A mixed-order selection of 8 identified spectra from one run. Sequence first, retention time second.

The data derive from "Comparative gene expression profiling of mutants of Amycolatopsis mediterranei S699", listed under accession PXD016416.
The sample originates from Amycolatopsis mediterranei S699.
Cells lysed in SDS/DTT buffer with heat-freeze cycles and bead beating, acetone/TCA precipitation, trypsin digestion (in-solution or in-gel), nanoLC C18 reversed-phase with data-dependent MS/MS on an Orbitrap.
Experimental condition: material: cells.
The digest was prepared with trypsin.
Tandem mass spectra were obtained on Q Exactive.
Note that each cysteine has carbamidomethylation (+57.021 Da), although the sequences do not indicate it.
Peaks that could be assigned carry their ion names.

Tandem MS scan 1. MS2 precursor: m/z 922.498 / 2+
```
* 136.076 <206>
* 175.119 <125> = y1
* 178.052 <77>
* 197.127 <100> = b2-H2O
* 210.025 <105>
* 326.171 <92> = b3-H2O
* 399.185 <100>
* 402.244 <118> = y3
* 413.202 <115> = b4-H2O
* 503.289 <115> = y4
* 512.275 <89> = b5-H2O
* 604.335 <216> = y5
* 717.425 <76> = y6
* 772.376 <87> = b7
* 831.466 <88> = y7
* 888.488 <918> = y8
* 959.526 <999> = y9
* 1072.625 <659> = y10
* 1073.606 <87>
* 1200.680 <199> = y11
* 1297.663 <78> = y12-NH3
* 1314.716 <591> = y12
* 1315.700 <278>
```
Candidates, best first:
#1 LTESVNQLAGNLTTQVR (very high, 99%)
Eluted at 44.5 min

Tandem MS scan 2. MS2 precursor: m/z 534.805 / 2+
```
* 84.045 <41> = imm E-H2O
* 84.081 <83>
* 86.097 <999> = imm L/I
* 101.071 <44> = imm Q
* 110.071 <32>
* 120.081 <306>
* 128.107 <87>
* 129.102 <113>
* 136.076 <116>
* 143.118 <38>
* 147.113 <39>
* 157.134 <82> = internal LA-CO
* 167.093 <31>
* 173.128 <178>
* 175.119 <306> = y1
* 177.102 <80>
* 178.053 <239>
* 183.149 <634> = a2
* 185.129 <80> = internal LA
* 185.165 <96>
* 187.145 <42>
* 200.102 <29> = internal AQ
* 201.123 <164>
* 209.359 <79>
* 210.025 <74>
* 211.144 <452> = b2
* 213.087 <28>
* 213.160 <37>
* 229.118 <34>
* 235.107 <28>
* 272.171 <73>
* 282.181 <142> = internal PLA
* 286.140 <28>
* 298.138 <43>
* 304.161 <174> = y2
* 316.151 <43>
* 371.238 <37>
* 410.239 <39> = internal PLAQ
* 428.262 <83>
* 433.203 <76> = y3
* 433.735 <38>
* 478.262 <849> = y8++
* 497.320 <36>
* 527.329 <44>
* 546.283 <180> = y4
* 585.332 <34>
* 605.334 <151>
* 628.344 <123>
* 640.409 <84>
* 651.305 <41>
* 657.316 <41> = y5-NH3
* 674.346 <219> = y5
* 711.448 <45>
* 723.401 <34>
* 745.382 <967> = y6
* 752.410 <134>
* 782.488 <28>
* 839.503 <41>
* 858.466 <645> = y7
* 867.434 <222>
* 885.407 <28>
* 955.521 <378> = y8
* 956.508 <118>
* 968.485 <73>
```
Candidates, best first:
#1 IPLAQLEER (very high, 99%)
Eluted at 45.8 min

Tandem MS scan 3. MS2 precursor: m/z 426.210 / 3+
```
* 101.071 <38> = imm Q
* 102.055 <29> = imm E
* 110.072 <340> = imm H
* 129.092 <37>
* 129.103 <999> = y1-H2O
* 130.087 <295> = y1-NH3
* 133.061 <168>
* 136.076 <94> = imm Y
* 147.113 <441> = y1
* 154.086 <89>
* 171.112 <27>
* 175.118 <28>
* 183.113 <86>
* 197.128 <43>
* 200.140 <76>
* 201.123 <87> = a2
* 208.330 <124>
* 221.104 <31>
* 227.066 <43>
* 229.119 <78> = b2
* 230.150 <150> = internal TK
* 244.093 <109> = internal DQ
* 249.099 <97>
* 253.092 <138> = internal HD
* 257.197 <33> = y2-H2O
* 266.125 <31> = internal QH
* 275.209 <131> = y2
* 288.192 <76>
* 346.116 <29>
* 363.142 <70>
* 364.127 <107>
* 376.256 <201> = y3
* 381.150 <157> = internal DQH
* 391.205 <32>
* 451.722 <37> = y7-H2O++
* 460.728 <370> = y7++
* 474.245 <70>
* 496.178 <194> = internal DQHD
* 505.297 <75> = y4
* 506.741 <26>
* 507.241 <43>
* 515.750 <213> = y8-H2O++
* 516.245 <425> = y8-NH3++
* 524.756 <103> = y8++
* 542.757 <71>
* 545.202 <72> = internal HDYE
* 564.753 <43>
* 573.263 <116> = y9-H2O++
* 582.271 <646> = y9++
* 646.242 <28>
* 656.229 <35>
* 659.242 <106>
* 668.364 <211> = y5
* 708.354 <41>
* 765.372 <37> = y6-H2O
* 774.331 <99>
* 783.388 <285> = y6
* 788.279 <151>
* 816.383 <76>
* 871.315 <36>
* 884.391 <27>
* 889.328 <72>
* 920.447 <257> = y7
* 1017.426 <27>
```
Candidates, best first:
#1 IDQHDYETKK (very high, 99%)
Eluted at 21.1 min

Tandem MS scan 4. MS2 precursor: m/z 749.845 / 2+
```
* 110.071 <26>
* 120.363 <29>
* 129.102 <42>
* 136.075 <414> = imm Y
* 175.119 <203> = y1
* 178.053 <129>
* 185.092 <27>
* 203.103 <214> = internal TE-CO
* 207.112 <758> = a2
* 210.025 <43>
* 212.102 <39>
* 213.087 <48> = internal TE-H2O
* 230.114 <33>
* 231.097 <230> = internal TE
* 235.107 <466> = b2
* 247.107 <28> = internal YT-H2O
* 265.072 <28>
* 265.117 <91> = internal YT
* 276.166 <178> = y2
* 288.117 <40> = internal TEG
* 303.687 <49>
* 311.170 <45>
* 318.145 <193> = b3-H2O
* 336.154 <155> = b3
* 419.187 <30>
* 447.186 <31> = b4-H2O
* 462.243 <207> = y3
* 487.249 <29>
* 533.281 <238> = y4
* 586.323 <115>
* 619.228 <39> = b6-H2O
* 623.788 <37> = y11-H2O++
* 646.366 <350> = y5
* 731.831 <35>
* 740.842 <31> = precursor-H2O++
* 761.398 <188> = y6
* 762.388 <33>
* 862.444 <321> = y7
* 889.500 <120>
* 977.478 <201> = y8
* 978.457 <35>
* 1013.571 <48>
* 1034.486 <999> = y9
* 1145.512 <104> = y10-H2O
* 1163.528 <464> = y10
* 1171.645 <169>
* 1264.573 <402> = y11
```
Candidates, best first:
#1 AYTEGDTDLAWTR (very high, 99%)
Eluted at 46.5 min

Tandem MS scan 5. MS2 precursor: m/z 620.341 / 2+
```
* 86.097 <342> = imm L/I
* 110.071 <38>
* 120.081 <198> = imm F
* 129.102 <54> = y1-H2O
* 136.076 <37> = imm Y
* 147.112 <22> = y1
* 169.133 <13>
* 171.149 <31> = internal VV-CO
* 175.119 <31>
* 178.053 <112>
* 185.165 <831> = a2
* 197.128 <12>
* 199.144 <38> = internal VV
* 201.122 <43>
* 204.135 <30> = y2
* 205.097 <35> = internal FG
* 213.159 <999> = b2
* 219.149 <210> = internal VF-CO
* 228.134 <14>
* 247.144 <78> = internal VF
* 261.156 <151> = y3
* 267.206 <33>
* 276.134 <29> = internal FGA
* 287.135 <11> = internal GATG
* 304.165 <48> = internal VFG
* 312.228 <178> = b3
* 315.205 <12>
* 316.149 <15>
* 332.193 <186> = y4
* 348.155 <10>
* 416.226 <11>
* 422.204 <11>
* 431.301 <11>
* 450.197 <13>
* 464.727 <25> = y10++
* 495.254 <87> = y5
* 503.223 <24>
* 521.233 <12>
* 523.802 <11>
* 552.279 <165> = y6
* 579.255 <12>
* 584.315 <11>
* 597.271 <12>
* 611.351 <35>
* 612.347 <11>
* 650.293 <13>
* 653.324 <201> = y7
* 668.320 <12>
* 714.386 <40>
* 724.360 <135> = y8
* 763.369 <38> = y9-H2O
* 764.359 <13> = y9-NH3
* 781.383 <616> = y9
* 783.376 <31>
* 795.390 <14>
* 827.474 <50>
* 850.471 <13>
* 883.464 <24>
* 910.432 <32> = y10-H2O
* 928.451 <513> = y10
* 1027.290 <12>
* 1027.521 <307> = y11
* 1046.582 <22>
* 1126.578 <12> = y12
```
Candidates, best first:
#1 LVVFGATGYAGGK (very high, 99%)
Eluted at 40.9 min

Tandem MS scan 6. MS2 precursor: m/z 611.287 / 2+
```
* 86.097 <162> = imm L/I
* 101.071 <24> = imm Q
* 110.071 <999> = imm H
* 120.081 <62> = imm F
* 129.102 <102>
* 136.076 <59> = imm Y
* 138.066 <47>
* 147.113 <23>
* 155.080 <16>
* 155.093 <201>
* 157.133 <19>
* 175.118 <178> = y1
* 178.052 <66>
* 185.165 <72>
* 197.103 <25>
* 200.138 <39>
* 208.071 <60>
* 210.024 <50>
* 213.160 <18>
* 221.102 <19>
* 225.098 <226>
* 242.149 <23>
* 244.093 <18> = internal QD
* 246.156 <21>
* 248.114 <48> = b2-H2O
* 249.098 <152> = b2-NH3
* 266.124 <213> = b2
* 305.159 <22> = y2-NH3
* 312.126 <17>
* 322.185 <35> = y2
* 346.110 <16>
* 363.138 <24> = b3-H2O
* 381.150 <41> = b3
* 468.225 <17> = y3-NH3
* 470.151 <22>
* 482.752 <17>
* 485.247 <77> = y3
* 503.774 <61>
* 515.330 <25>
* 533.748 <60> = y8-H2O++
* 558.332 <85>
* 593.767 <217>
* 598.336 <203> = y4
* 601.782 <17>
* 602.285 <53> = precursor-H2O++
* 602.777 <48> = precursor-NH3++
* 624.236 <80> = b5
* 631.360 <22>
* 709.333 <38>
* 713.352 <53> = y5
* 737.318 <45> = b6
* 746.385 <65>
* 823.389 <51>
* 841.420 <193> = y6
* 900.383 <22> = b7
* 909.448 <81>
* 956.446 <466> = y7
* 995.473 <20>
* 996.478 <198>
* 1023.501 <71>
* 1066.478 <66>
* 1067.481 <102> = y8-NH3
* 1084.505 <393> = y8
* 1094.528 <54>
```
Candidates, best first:
#1 HQDQDLYFR (very high, 99%)
Eluted at 31.5 min

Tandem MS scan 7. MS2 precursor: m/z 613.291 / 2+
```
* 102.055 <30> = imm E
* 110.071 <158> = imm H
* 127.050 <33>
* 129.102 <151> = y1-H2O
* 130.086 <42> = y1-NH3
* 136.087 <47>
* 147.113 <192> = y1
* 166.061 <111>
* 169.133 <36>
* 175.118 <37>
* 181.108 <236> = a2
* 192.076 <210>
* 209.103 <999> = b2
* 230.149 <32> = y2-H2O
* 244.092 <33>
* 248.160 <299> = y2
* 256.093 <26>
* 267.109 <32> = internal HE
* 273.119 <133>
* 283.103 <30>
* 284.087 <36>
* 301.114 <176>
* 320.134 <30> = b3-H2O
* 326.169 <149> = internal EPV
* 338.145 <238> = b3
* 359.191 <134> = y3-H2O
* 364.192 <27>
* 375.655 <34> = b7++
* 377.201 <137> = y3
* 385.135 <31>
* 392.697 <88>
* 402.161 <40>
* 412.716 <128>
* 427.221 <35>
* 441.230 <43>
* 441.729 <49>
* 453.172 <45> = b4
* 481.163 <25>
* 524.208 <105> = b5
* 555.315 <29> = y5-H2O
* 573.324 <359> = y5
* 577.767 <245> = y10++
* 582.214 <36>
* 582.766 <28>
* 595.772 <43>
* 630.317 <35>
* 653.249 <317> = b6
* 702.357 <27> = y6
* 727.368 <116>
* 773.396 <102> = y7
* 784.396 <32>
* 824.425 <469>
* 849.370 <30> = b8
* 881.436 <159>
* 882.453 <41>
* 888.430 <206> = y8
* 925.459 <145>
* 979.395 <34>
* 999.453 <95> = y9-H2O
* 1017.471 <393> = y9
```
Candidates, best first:
#1 AHEDAEPVETK (very high, 99%)
Eluted at 26.7 min

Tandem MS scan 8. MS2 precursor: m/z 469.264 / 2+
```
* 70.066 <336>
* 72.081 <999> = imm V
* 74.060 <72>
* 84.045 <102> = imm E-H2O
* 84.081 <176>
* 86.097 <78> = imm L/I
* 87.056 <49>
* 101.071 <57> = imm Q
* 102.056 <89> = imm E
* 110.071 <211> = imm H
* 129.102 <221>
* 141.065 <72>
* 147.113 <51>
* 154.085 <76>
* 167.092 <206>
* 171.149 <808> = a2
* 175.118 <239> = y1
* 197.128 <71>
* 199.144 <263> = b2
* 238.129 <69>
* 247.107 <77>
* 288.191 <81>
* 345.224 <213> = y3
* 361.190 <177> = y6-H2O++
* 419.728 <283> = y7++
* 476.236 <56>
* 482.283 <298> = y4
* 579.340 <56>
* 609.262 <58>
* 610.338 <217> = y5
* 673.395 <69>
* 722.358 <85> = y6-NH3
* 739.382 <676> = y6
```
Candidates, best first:
#1 VVEQHGLR (very high, 99%)
Eluted at 22.1 min